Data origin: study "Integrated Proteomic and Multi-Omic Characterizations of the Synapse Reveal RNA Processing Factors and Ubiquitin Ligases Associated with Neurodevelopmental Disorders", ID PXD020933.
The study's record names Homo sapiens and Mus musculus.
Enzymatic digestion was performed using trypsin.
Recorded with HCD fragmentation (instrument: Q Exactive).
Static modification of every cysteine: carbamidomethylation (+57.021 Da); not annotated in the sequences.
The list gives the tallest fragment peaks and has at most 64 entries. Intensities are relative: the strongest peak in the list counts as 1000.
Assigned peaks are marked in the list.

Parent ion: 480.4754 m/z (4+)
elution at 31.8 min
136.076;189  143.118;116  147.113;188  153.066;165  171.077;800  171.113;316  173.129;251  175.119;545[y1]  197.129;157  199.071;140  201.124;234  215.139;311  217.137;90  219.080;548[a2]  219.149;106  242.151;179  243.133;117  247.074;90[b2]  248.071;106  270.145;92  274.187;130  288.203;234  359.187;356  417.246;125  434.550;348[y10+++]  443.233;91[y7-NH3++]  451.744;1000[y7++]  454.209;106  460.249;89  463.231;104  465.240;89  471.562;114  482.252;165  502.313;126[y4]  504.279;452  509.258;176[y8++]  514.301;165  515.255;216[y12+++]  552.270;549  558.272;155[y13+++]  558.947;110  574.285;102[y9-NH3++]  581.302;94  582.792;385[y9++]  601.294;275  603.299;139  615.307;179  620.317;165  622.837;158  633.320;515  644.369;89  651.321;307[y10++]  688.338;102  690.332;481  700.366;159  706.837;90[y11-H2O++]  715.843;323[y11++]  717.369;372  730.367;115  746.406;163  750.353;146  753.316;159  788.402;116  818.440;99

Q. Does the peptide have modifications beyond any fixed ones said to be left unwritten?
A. The answer is no.

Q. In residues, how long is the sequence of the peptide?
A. The peptide is 15 residues long.

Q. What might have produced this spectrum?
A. DMELEHFDERDKAQR 0.99

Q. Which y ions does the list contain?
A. y1, y4, y7, y8, y9, y10, y11, y12 and y13.

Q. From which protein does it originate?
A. Serine/threonine-protein kinase DCLK1 (DCLK1, O15075, Homo sapiens), residues 6 to 20; it is shared, with other genes numbering 1.

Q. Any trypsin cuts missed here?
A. Cleavage did not occur after R10 and K12; the total is 2.